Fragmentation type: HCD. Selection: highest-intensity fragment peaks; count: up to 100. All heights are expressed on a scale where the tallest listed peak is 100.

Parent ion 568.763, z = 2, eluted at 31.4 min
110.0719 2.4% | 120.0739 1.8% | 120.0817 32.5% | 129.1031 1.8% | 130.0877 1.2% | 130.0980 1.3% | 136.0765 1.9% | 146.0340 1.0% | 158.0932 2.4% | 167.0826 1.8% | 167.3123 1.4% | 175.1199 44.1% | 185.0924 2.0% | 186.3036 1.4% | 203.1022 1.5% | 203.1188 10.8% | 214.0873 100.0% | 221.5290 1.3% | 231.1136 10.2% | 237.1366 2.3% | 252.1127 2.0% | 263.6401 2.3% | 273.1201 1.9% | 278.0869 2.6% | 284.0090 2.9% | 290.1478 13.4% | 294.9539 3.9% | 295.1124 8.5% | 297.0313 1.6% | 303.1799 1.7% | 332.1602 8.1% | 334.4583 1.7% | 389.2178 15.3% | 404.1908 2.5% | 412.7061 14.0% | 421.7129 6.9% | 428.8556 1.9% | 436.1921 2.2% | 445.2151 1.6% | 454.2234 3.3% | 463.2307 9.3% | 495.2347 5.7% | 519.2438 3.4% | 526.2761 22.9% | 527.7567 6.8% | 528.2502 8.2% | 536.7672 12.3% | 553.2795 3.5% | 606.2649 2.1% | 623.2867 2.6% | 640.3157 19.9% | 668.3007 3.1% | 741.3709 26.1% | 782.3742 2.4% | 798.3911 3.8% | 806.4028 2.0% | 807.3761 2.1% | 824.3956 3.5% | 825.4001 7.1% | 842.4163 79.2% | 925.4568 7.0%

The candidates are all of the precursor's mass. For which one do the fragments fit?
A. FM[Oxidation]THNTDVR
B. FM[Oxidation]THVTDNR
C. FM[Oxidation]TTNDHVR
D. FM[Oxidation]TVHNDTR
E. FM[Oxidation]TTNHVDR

Option: E; peptide: FM[Oxidation]TTNHVDR.

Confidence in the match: confident
Matched peaks:
  175.12 y1+
  290.15 y2+
  389.22 y3+
  526.28 y4+
  263.64 y4++
  640.32 y5+
  741.37 y6+
  842.42 y7+
  421.71 y7++
  495.23 y8++
  295.11 b2+
  158.09 y1-NH3+
  273.12 y2-NH3+
  623.29 y5-NH3+
  824.40 y7-H2O+
  825.40 y7-NH3+
  412.71 y7-H2O++
  925.46 y8-CH4SO+
  463.23 y8-CH4SO++
  231.11 b2-CH4SO+
  332.16 b3-CH4SO+
  536.77 parent-CH4SO++
  185.09 internal TT-H2O
  203.10 internal TT
  237.14 internal HV
  252.11 internal NH
  110.07 immonium H
  120.08 immonium F